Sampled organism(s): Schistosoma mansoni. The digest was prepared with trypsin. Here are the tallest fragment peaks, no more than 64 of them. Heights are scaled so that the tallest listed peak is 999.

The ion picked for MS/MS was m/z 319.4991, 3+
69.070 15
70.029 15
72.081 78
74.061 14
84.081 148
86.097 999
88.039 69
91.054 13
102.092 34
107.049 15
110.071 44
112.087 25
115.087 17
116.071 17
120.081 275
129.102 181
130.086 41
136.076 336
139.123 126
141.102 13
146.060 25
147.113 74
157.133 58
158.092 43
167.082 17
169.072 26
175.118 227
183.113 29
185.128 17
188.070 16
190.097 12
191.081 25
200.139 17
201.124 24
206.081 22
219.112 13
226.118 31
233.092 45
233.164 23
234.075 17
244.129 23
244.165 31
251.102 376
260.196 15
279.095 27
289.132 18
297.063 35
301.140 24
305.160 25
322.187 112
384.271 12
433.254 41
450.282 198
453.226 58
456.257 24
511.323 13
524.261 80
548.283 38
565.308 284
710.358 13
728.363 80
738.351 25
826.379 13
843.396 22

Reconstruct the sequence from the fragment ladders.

Since the precursor at m/z 319.4991 has charge 3+, its neutral mass is 955.475 Da.

y-ion ladder, read starting at the C-terminus, from H2O plus a proton (19.018):
y1 175.118: +156.100 = R
y2 322.187: +147.069 = F
y3 450.282: +128.095 = K
y4 565.308: +115.026 = D
y6 843.396: +278.088 = possibly D + Y, or M + M(+15.99) (order not shown)
Taking the last y ion from MH+ leaves 113.09 = L/I

So far the sequence reads L[gap 278.088]DKFR, with masses in place of the unread parts. L is written for L/I.

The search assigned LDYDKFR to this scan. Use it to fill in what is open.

278.088 = DY (calculated 278.090)
Peptide mass: 955.476 Da (calculated).

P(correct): 99%
Ion assignments:
m/z 84.081: imm. K-NH3
m/z 86.097: imm. L/I
m/z 88.039: imm. D
m/z 112.087: imm. R-NH3
m/z 120.081: imm. F
m/z 136.076: imm. Y
m/z 158.092: y1-NH3+
m/z 175.118: y1+
m/z 201.124: a2+
m/z 244.129: internal-DK
m/z 251.102: internal-DY-CO
m/z 279.095: internal-DY
m/z 305.160: y2-NH3+
m/z 322.187: y2+
m/z 433.254: y3-NH3+
m/z 450.282: y3+
m/z 548.283: y4-NH3+
m/z 565.308: y4+
m/z 710.358: y5-H2O+
m/z 843.396: y6+